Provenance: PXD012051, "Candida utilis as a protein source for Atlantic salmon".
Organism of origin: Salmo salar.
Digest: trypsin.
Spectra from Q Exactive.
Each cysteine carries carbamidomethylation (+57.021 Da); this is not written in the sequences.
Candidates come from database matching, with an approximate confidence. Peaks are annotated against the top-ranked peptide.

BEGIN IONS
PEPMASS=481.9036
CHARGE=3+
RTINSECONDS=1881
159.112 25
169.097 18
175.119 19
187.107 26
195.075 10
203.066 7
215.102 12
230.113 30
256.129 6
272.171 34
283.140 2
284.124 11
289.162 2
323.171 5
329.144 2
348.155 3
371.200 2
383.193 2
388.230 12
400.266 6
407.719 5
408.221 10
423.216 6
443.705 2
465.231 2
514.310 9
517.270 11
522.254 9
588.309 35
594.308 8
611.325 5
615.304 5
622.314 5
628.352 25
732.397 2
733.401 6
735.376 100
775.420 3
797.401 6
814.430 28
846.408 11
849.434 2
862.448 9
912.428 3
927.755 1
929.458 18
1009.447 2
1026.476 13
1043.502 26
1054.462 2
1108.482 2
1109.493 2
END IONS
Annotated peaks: 175.119 = y1; 272.171 = y2; 400.266 = y3; 514.310 = y4; 628.352 = y5; 814.430 = y6; 407.719 = y6^2; 929.458 = y7; 465.231 = y7^2; 1043.502 = y8; 522.254 = y8^2; 615.304 = y10^2; 215.102 = b2; 611.325 = y5-17; 797.401 = y6-17; 912.428 = y7-17; 1026.476 = y8-17; 284.124 = b3-18; 383.193 = b4-18; 187.107 = a2; 203.066 = internal DS; 329.144 = internal VND
Peptide call: VDSVNDWNNKPR, firm
Monoisotopic mass: 1442.6902 Da
Share of listed intensity explained: 45%
Measured neutral mass: 1442.689 Da
Probable second peptide in the scan: TQFAEVNR/2 at m/z 482.75, with 230.113 = b2; 289.162 = y2; 388.230 = y3; 517.270 = y4; 588.309 = y5; 735.376 = y6